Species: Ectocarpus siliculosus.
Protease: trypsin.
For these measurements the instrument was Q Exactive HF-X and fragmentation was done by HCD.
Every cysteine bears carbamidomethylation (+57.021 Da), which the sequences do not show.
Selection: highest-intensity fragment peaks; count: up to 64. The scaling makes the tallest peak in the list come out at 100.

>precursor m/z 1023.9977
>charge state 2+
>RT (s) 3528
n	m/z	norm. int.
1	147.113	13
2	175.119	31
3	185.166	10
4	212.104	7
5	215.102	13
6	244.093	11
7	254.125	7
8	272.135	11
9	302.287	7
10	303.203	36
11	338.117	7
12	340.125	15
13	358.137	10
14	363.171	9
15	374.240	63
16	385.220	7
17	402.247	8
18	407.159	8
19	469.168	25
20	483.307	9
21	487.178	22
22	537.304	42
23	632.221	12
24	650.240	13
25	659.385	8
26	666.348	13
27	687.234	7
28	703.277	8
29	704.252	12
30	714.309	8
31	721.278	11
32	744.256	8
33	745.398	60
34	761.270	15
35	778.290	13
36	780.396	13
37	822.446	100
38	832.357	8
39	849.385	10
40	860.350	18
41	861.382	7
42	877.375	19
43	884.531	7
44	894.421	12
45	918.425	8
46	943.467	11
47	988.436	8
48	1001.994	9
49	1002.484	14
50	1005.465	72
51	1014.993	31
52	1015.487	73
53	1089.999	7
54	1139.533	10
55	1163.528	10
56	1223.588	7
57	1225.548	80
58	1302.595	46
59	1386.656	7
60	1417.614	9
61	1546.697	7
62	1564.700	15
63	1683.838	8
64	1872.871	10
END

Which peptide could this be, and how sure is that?
1) LVNRFDYDSDYGTVLNR (0.99)

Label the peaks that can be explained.
y7+ at 822.446, b10+ at 1225.548, precursor-NH3++ at 1015.487, b6+ at 745.398, y11+ at 1302.595, y1+ at 175.119, precursor-H2O++ at 1014.993, y13+ at 1564.700, y2-NH3+ at 272.135, y10+ at 1139.533, b16+ at 1872.871, a2+ at 185.166, b4+ at 483.307, y12+ at 1417.614, y6+ at 659.385, y3+ at 402.247, b12-H2O++ at 714.309, y3-NH3+ at 385.220, b13+ at 1546.697

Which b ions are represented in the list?
b4, b6, b10, b13 and b16.

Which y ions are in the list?
y1, y3, y6, y7, y10, y11, y12 and y13.

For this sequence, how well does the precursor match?
The error is +0.1 ppm, given a calculated m/z of 1023.9976.

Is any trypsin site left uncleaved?
1, after R4.